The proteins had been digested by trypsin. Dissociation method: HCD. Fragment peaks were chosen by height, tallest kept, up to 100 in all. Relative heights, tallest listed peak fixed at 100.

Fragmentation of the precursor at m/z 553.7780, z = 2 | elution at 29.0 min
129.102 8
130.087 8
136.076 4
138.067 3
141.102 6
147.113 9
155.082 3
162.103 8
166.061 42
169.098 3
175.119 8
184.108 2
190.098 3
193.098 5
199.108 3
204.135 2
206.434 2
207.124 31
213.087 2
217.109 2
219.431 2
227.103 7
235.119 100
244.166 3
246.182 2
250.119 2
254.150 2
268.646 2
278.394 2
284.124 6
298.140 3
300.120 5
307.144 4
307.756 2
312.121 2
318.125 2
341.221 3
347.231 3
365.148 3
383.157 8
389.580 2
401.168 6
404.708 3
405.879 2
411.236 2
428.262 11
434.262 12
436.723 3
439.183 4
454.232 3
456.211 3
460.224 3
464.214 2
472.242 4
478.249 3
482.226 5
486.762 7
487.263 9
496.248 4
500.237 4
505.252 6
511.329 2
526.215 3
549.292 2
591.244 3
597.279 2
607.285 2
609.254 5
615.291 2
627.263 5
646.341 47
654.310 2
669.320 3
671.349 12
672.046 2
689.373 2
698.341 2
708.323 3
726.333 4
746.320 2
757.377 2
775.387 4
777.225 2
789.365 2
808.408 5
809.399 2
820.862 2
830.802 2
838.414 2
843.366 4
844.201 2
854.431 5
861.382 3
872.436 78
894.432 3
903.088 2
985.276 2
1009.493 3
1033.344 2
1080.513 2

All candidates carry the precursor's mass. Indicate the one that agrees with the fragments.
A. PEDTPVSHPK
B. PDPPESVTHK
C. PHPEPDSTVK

Answer: C (PHPEPDSTVK). The b and y ion matches total 6 for A, 4 for B and 13 for C.

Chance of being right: 99%
Peak labels:
147.113: y1
246.182: y2
347.231: y3
434.262: y4
549.292: y5
646.341: y6
775.387: y7
872.436: y8
436.723: y8^2
1009.493: y9
505.252: y9^2
235.119: b2
861.382: b8
129.102: y1-H2O
130.087: y1-NH3
757.377: y7-H2O
854.431: y8-H2O
496.248: y9-H2O^2
217.109: b2-H2O
843.366: b8-H2O
207.124: a2
199.108: int(PE-CO)
213.087: int(PD)
227.103: int(PE)
300.120: int(PDS)
401.168: int(PDST)
439.183: int(PEPD)
500.237: int(PDSTV)
526.215: int(PEPDS)
627.263: int(PEPDST)